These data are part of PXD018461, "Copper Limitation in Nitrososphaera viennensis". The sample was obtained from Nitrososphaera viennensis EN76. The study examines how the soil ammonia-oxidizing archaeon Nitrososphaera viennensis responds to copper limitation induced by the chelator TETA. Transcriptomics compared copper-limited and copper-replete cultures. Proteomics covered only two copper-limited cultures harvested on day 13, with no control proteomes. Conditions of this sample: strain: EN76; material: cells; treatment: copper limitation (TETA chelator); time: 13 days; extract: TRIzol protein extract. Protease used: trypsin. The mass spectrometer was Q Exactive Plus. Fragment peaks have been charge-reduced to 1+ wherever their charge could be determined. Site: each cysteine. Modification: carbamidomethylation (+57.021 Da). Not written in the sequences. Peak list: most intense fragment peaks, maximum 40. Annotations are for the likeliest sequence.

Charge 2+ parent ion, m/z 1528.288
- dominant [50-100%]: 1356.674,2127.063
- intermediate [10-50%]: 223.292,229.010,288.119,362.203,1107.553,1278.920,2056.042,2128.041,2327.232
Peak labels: 362.203 is y4, 1356.674 is y14
Best hit: GLGNQFLSIAAQSDALLHIVDASGSIDASGK
How sure: 0.60
Observed mass: 3054.561 Da